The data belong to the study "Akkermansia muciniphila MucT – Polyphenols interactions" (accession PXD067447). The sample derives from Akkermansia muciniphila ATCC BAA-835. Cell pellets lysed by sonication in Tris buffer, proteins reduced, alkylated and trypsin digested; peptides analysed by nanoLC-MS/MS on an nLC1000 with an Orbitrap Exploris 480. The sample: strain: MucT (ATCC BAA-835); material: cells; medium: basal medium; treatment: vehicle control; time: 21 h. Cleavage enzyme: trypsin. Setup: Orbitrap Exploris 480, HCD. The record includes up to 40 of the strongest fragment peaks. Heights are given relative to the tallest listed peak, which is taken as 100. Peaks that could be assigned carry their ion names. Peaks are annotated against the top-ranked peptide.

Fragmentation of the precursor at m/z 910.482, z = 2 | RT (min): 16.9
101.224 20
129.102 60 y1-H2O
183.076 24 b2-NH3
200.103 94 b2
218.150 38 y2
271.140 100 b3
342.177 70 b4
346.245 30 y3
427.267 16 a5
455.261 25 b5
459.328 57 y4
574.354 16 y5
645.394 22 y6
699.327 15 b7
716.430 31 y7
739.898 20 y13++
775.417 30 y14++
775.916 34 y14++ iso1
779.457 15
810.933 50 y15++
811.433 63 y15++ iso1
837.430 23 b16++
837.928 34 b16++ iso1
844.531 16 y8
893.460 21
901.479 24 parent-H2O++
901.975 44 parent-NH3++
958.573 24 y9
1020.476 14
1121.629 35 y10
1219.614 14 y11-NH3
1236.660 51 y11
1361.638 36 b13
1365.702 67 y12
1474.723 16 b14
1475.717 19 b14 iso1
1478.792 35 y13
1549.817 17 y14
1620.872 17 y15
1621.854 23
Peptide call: AQAALEDYNKAADLKAK (near certain)
PTMs: none | Monoisotopic mass: 1818.9476 Da | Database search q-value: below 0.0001 | From protein: GreA/GreB family elongation factor (Amuc_0531, B2UNZ9) | Protein positions: 170-186 | Observed mass: 1818.949 Da | Order not fixed by the main ion series: A1-Q2